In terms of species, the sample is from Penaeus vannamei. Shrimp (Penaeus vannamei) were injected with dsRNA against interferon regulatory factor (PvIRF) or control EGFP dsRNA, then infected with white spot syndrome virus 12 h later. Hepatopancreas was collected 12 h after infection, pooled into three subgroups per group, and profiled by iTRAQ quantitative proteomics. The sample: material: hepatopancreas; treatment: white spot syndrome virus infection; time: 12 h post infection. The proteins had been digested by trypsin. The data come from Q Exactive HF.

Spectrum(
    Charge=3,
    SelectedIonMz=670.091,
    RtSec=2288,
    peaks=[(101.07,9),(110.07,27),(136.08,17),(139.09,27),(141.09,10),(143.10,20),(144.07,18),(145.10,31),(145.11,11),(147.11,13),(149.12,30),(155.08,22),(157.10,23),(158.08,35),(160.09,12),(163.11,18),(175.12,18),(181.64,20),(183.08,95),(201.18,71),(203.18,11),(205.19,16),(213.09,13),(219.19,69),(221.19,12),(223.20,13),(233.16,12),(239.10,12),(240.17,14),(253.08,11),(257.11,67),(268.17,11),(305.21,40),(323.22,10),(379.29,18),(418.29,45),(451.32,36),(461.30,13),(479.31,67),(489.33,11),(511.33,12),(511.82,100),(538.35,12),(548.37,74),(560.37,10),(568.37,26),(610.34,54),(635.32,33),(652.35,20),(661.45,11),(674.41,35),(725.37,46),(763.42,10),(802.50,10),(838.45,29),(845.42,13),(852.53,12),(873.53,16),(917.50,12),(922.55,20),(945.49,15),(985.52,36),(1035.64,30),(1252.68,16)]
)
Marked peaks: 418.29 (b1), 451.32 (y1), 511.82 (b4++), 548.37 (y2), 568.37 (b5++), 661.45 (y3), 674.41 (b7++), 873.53 (y5)
Peptide: [iTRAQ8plex]-IK[iTRAQ8plex]GDIPDIPK[iTRAQ8plex], 0.99
Elemental formula: C71[13C]21H158N21[15N]3O24
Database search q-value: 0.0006
Precursor neutral mass: 2007.251 Da